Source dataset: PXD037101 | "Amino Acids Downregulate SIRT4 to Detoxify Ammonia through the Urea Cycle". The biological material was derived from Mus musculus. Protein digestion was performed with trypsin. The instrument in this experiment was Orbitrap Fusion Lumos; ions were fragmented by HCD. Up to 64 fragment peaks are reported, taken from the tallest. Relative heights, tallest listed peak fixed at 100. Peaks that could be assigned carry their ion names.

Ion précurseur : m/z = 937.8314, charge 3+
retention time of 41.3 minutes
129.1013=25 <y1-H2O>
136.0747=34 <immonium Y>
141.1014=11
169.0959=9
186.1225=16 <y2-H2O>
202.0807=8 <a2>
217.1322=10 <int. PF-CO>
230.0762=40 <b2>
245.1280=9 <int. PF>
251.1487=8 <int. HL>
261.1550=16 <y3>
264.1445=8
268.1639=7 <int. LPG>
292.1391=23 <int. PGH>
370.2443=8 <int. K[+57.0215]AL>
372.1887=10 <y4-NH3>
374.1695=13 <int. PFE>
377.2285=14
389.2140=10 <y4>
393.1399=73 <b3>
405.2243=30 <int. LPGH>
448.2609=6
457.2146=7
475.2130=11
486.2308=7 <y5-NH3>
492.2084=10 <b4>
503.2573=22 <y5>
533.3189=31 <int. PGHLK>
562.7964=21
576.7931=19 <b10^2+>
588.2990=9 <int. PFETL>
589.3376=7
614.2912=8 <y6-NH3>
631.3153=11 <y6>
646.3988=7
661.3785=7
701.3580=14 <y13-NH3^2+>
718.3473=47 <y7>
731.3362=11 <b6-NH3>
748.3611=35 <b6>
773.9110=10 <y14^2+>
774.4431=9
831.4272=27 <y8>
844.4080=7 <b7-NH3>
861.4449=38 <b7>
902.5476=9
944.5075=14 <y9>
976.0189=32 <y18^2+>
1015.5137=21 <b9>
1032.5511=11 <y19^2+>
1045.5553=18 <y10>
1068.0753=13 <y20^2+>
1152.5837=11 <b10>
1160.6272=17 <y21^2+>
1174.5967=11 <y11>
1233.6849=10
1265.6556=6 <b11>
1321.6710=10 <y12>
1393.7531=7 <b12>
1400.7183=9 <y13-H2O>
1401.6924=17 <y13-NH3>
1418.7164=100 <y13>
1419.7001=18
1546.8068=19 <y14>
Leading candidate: NDYVK[+57.0215]ALPGHLKPFETLLSQNQGGK
Assignment confidence: 0.90
Elemental formula: C126H199N35O38 | Precursor error: +0.3 ppm | Intensity explained: 86% | Bond coverage: 20 of 24 | Neutral mass: 2810.472 Da